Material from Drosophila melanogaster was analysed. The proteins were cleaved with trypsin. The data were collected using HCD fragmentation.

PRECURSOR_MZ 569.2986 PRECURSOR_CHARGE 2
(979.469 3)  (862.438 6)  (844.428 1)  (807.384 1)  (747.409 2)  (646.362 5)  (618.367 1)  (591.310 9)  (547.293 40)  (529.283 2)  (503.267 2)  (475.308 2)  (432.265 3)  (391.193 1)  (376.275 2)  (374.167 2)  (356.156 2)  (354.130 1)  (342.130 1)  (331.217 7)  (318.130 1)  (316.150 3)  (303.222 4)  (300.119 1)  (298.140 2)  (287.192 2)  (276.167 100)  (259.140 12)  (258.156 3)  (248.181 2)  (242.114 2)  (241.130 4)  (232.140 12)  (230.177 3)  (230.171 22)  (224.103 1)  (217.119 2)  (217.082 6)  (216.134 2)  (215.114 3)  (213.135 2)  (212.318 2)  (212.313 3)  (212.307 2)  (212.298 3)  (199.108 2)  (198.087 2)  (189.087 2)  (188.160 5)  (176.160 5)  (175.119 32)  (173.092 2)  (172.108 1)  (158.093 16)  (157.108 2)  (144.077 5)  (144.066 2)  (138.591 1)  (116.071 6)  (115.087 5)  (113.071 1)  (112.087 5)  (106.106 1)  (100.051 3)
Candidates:
- (tmt)-TTDVTDTR, 0.99
PTMs: a TMT 6/10/11-plex tag on the N-terminus; Formula: C43[13C]4H81N12[15N]O19; Precursor mass error: -4.4 ppm; Matched intensity: 74%; Bonds covered: 7 of 7; Observed mass: 1136.583 Da; Residues the ladder does not order: none
Peaks accounted for:
mz,ion
276.167,y2
547.293,b3
175.119,y1
230.171,whole tag
158.093,y1-NH3
259.140,y2-NH3
591.310,y5
331.217,b1
217.082,internal TD
862.438,b6
646.362,b4
112.087,imm(R-NH3)
303.222,a1
258.156,y2-H2O
432.265,b2
316.150,internal TDV
747.409,b5
189.087,internal TD-CO
157.108,y1-H2O
374.167,y3-NH3
298.140,internal TDV-H2O
529.283,b3-H2O
618.367,a4
300.119,internal TDT-H2O
391.193,y3
318.130,internal TDT
807.384,y7
844.428,b6-H2O